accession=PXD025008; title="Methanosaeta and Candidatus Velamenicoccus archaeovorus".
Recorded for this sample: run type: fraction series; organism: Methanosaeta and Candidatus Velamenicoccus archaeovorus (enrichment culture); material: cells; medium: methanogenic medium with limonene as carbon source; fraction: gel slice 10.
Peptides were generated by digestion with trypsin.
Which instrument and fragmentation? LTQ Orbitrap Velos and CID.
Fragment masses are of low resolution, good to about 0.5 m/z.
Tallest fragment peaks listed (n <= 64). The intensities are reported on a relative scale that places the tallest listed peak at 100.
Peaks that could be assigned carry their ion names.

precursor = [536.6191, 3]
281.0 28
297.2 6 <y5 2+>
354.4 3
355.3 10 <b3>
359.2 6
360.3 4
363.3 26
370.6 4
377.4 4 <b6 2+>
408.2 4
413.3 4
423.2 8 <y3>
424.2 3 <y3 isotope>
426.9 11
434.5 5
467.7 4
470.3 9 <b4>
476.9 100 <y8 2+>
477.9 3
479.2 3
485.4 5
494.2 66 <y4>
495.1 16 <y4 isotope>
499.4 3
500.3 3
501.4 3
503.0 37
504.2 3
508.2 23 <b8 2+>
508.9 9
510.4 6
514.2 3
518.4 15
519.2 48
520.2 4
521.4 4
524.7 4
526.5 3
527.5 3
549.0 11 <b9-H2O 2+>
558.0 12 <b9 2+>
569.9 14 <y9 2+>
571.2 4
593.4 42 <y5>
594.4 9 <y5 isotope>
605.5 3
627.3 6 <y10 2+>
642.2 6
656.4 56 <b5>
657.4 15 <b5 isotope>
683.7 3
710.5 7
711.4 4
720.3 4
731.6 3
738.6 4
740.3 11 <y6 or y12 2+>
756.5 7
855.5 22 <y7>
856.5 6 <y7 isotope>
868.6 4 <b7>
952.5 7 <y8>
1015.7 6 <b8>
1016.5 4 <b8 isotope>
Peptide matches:
  KLIDWPN[Deamidated]FVAFEK, probability 0.99
Mass error: -2.5 ppm
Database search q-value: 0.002
Stretches of unproven order: K1-I3, F11-K13